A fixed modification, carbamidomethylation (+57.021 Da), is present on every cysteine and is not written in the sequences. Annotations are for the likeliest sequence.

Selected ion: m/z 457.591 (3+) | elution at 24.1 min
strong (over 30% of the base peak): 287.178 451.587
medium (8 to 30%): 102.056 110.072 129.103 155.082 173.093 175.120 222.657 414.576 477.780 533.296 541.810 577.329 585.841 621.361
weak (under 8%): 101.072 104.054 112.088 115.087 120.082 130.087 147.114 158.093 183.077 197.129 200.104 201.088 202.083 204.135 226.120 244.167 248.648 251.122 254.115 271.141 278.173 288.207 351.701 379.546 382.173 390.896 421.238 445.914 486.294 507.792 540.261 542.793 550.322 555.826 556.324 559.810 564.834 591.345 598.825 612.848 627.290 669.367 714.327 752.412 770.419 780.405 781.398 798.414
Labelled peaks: 175.120 y1 +R, 288.207 y2 +L, 222.657 y3^2 +R, 287.178 y4^2 +E, 351.701 y5^2 +E, 486.294 y7^2 +LR, 550.322 y8^2 +Q, 585.841 y9^2 +A, 390.896 y9^3, 621.361 y10^2 +A, 414.576 y10^3, 201.088 b2 +EA, 669.367 b6, 798.414 b7 +E, 598.825 b10^2 +ERL, 158.093 y1-NH3, 556.324 y4-NH3, 278.173 y4-H2O^2, 421.238 y6-NH3^2, 477.780 y7-NH3^2, 541.810 y8-NH3^2, 577.329 y9-NH3^2, 612.848 y10-NH3^2, 183.077 b2-H2O, 254.115 b3-H2O, 382.173 b4-H2O, 780.405 b7-H2O, 102.056 a1, 173.093 a2, 770.419 a7, 451.587 parent-H2O^3, 200.104 internal AQ, 271.141 internal AAQ, 101.072 Q immonium, 112.088 R-NH3 immonium
Top hit: EAAQLREERLR
Reliability: almost certain, 98%
Runners-up: none
PTMs: none
Calculated mass: 1369.7426 Da
Intensity explained: 73%
Backbone bonds with an ion: 9 of 10
Protein's organism: Homo sapiens
Measured neutral mass: 1369.751 Da

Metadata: Derived from Homo sapiens. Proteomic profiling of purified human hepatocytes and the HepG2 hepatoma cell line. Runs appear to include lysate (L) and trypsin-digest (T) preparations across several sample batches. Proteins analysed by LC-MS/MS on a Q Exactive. The digesting enzyme was trypsin. Precursor fragmentation: HCD.